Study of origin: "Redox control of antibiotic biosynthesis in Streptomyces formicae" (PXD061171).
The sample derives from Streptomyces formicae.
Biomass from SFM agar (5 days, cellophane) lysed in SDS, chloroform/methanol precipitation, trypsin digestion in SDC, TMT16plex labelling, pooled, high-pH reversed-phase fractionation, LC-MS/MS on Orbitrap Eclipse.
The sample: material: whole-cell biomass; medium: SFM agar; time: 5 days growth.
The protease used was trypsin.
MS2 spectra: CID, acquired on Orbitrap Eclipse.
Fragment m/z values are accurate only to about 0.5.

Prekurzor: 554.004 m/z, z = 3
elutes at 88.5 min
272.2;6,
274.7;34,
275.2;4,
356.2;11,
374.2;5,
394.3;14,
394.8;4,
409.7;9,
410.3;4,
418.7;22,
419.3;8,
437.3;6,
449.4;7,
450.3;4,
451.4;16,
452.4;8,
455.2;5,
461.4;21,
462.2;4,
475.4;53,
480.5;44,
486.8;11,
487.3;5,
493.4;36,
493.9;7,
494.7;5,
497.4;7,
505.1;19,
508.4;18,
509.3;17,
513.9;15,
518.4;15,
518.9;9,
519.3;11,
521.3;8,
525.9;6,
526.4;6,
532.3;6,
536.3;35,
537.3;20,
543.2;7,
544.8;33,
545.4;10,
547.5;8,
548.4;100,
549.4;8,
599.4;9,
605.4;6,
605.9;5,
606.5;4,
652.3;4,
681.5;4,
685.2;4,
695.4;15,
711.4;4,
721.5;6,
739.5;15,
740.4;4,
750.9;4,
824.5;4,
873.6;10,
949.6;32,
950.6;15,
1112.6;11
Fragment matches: 451.4 is y1 | 548.4 is y2 | 274.7 is y2^2 | 711.4 is y3 | 356.2 is y3^2 | 824.5 is y4 | 461.4 is y5^2 | 505.1 is y6^2 | 652.3 is b3 | 739.5 is b4 | 418.7 is b5^2 | 949.6 is b6 | 475.4 is b6^2 | 1112.6 is b7 | 605.4 is b8^2 | 487.3 is b2-18 | 721.5 is b4-18 | 409.7 is b5-18^2 | 549.4 is y2 iso1 | 740.4 is b4 iso1 | 950.6 is b6 iso1
Peptide call: [+304.2071]-SLFSPLYPK[+304.2071]
Assignment confidence: 99%
Alternatives: none found
Modified residues: a TMTpro tag on the N-terminus and a TMTpro tag on K9
Elemental formula: C68[13C]14H128N12[15N]4O19
Monoisotopic mass: 1658.9893 Da
Bond coverage: 6 of 8
From protein: Oligopeptide ABC transporter, periplasmic oligopeptide-binding protein OppA (KY5_5209, A0A291QFD3)
Position in protein: 190-198
Taxon: Streptomyces formicae